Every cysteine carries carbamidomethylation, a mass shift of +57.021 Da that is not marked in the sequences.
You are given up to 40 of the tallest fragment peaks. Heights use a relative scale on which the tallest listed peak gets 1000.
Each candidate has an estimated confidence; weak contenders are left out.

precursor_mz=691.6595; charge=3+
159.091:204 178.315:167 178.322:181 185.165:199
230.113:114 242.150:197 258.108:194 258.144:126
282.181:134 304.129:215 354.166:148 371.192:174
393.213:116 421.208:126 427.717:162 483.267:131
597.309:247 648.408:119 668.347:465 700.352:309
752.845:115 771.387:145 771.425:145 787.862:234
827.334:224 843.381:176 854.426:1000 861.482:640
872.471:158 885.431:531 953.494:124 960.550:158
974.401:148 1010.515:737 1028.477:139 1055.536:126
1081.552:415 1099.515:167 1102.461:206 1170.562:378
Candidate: QELQADCFAGVWANHAQK
Confidence: confident, 99%
Chemical formula: C90H133N27O28S | Calculated mass: 2071.9534 Da | Explained intensity: 56% | Precursor neutral mass: 2071.957 Da | Stretches of unproven order: Q1-E2, A5-F8, H15-K18
Fragment annotation:
mz,ion
854.426,y7
1010.515,y9
668.347,y6
1081.552,y10
597.309,y5
787.862,y14++
827.334,b7-H2O
1102.461,b10-H2O
159.091,imm. W
242.150,int LQ
258.108,b2
843.381,y15-NH3++
371.192,b3
427.717,y7++
974.401,b8-H2O
354.166,b3-NH3
483.267,y4
258.144,y2-NH3
953.494,y8
230.113,a2
Likely interfering peptide: LVDGINAGAWNPR (2+, m/z 691.86): y6 700.352, y7 771.387, y8 885.431, y10 1055.536, y11 1170.562

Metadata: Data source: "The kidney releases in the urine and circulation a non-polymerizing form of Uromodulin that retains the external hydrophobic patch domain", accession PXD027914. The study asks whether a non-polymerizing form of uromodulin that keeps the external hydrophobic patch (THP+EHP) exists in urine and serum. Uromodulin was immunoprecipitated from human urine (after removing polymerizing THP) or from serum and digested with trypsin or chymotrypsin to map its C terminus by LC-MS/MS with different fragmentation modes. Sample details: organism: Homo sapiens; method: Orbitrap Fusion Lumos, trypsin digest, EThcD. Proteins were proteolysed with trypsin. The method of fragmentation was HCD.